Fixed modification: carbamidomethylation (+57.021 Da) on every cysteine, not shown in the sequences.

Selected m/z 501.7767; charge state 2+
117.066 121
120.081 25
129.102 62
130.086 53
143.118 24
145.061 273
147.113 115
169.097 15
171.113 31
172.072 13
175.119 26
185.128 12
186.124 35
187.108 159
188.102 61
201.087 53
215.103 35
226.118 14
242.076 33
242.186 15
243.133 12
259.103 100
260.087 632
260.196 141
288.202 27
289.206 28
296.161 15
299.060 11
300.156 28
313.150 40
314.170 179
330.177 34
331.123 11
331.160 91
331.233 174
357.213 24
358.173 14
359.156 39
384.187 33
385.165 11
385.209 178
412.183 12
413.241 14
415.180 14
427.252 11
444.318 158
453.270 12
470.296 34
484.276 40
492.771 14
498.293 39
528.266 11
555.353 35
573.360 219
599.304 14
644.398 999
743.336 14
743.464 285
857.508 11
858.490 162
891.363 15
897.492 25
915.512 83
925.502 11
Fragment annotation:
- y1, 147.113
- y2, 260.196
- y3, 331.233
- y4, 444.318
- y5, 573.360
- y6, 644.398
- y7, 743.464
- y8, 858.490
- y9, 915.512
- b2, 145.061
- b3, 260.087
- b4, 359.156
- y1-18, 129.102
- y1-17, 130.086
- y2-18, 242.186
- y5-18, 555.353
- b3-18, 242.076
- b5-18, 412.183
- a2, 117.066
- a4, 331.160
- precursor-18^2+, 492.771
- int VA-28, 143.118
- int VA, 171.113
- int LA, 185.128
- int N[+0.9840]V-28, 187.108
- int AE, 201.087
- int N[+0.9840]V, 215.103
- int EL, 243.133
- int AEL-18, 296.161
- int VAE, 300.156
- int AEL, 314.170
- int AELA, 385.209
- int VAEL, 413.241
- int N[+0.9840]VAE, 415.180
- int ELAL, 427.252
Peptide call: SGN[+0.9840]VAELALK, 99%
Share of listed intensity explained: 86%; Organism: Homo sapiens; Order not shown by the fragments: none

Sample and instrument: Organism of origin: Homo sapiens. The digest was prepared with trypsin. Fragmentation used: HCD.